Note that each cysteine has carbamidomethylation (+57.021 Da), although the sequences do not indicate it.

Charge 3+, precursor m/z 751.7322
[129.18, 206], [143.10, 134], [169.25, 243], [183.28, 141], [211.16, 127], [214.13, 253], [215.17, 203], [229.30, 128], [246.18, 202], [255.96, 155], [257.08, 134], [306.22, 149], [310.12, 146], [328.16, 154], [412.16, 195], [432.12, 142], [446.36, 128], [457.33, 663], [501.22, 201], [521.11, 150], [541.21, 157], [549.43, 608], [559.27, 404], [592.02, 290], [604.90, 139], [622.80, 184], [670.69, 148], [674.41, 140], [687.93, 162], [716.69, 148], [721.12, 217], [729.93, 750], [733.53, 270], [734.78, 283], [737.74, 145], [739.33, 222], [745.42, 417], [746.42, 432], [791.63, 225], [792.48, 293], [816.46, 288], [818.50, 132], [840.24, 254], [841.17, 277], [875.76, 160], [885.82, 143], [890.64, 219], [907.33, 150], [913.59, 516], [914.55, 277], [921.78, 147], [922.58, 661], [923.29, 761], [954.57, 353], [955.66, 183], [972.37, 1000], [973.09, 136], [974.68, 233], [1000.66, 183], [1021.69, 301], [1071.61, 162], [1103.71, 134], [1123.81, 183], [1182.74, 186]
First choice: AAALLRENDLDASPASVIEAAR - 99%
Formula: C95H161N29O34
Theoretical neutral mass: 2252.1761 Da
Precursor error: -0.6 ppm
Explained intensity: 29%
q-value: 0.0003
Assigned peaks:
[129.18, 206] "n/a", [143.10, 134] "b2", [169.25, 243] "n/a", [183.28, 141] "n/a", [211.16, 127] "n/a", [214.13, 253] "b3", [215.17, 203] "n/a", [229.30, 128] "n/a", [246.18, 202] "y2", [255.96, 155] "n/a", [257.08, 134] "n/a", [306.22, 149] "n/a", [310.12, 146] "n/a", [328.16, 154] "n/a", [412.16, 195] "n/a", [432.12, 142] "n/a", [446.36, 128] "y4", [457.33, 663] "y9^2", [501.22, 201] "n/a", [521.11, 150] "n/a", [541.21, 157] "n/a", [549.43, 608] "n/a", [559.27, 404] "y5", [592.02, 290] "b11^2", [604.90, 139] "n/a", [622.80, 184] "n/a", [670.69, 148] "n/a", [674.41, 140] "n/a", [687.93, 162] "n/a", [716.69, 148] "n/a", [721.12, 217] "n/a", [729.93, 750] "n/a", [733.53, 270] "n/a", [734.78, 283] "n/a", [737.74, 145] "n/a", [739.33, 222] "n/a", [745.42, 417] "y7", [746.42, 432] "n/a", [791.63, 225] "n/a", [792.48, 293] "n/a", [816.46, 288] "y8", [818.50, 132] "n/a", [840.24, 254] "n/a", [841.17, 277] "n/a", [875.76, 160] "n/a", [885.82, 143] "n/a", [890.64, 219] "n/a", [907.33, 150] "y17^2", [913.59, 516] "y9", [914.55, 277] "y9 M+1", [921.78, 147] "n/a", [922.58, 661] "n/a", [923.29, 761] "n/a", [954.57, 353] "b9", [955.66, 183] "b9 M+1", [972.37, 1000] "n/a", [973.09, 136] "n/a", [974.68, 233] "n/a", [1000.66, 183] "y10", [1021.69, 301] "n/a", [1071.61, 162] "y11", [1103.71, 134] "n/a", [1123.81, 183] "n/a", [1182.74, 186] "b11"

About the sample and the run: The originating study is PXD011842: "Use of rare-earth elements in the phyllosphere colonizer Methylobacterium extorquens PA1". The analysed material came from Methylorubrum extorquens PA1. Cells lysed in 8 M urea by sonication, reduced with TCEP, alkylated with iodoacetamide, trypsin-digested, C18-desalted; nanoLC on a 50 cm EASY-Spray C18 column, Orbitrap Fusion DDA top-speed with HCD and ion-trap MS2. Sample conditions: strain: PA1; material: bacterial cells. Protease: trypsin. Instrument and fragmentation method: Orbitrap Fusion, HCD. MS2 resolution: low (0.5 m/z tolerance).